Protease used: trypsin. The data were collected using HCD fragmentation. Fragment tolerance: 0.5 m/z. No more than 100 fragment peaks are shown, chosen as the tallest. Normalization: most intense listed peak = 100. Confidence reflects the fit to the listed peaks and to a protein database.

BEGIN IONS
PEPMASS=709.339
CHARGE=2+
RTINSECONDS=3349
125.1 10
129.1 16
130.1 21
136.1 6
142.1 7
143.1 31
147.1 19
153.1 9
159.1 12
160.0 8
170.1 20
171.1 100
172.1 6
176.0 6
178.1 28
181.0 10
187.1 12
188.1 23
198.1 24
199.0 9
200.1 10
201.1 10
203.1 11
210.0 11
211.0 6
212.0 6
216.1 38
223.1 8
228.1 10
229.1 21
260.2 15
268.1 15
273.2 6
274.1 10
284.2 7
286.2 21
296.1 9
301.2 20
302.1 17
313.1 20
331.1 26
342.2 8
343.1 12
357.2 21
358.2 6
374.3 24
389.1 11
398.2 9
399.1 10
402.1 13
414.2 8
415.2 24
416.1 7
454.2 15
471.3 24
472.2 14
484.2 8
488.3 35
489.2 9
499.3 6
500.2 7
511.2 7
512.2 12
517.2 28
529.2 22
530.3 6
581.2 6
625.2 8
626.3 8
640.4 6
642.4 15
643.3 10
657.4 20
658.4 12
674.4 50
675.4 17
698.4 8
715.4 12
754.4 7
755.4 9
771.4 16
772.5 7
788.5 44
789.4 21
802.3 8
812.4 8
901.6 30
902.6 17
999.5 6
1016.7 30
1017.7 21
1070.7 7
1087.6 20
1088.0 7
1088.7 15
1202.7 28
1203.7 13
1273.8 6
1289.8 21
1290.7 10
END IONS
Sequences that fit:
1. [Carbamidomethyl]-ASDADLNWNNLK (0.70)
Assigned peaks: 129.1 is b1, 147.1 is y1, 159.1 is immonium W, 188.1 is a2, 198.1 is b2-18, 216.1 is b2, 260.2 is y2, 313.1 is b3-18, 331.1 is b3, 374.3 is y3, 402.1 is b4, 471.3 is y4-17, 488.3 is y4, 499.3 is b5-18, 517.2 is b5, 657.4 is y5-17, 674.4 is y5, 675.4 is y5 M+1, 771.4 is y6-17, 772.5 is y6-17 M+1, 788.5 is y6, 789.4 is y6 M+1, 901.6 is y7, 902.6 is y7 M+1, 999.5 is y8-17, 1016.7 is y8, 1017.7 is y8 M+1, 1070.7 is y9-17, 1087.6 is y9, 1202.7 is y10, 1203.7 is y10 M+1, 1289.8 is y11, 1290.7 is y11 M+1